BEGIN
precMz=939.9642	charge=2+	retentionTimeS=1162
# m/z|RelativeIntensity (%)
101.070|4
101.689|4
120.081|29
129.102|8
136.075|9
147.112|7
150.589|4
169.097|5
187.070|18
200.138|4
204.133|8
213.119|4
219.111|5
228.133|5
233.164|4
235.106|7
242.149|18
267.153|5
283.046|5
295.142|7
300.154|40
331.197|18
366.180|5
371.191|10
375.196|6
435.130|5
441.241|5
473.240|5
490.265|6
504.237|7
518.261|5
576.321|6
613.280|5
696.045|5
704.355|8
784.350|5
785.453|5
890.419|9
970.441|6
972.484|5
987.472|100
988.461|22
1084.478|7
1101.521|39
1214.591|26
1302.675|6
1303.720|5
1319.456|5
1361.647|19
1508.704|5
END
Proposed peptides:
  GELAFFLNPGESLE[Carbamidomethyl]GNK: 30%
  GELAFFLNPGESLEGNK[Carbamidomethyl]: 10%
Too few site-determining ions to place the modification firmly.
Neutral mass: 1877.914 Da
Labelled peaks, taking the likeliest candidate:
- imm F, 120.081
- y1-H2O+, 129.102
- y1+, 147.112
- b2+, 187.070
- internal-LN-CO, 200.138
- internal-AF, 219.111
- internal-LN, 228.133
- internal-FF, 295.142
- b3+, 300.154
- internal-AFF, 366.180
- b4+, 371.191
- a5+, 490.265
- y4+, 504.237
- b5+, 518.261
- y6+, 704.355
- y8+, 890.419
- y9-NH3+, 970.441
- b9-NH3+, 972.484
- y9+, 987.472
- y10-NH3+, 1084.478
- y10+, 1101.521
- y11+, 1214.591
- y12+, 1361.647

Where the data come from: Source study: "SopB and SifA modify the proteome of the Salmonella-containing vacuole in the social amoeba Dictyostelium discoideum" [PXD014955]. Species in the dataset: Dictyostelium discoideum and Salmonella enterica subsp. enterica serovar Typhimurium str. 14028S. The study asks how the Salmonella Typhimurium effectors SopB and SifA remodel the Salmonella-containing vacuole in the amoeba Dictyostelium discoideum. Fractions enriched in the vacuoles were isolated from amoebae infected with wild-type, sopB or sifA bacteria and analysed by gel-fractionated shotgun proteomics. Experimental condition: fraction: gel slice 3. Protease used: trypsin. Instrument: Q Exactive, HCD.